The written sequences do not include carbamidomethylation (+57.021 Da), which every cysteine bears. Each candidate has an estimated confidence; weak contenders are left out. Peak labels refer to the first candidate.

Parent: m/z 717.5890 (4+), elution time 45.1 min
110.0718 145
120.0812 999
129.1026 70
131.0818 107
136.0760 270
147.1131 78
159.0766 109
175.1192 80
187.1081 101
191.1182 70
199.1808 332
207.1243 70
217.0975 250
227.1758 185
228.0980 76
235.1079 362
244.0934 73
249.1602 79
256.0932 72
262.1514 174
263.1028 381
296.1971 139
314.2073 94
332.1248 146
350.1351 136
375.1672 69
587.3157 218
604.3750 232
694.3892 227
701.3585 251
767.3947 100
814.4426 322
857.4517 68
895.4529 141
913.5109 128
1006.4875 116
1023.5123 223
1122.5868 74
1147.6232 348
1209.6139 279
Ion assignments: 110.0718 imm. H | 120.0812 imm. F | 131.0818 SA-CO internal | 136.0760 imm. Y | 159.0766 SA internal | 175.1192 y1 | 235.1079 a2 | 262.1514 y2 | 263.1028 b2 | 332.1248 b3-H2O | 350.1351 b3 | 587.3157 y5 | 701.3585 y6 | 814.4426 y7 | 913.5109 y8 | 1147.6232 y10
Hits:
1) FDSASSSYYLDM(+15.99)HSLPHVINPVESR (fairly high, 90%)
Elemental formula: C126H187N33O42S; Monoisotopic mass: 2866.3232 Da; From protein: GPI-anchor transamidase component PIGS (PIGS, Q96S52); Species: Homo sapiens; Order taken from the database: F1-D2, A4-L15, P16-H17, P21-E23

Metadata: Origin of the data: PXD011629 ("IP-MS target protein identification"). Recorded for this sample: material: SDS-PAGE gel band of immunoprecipitate; treatment: immunoprecipitation with monoclonal antibody; extract: antibody pull-down, in-gel digest. Digestion: trypsin. Fragmented by HCD.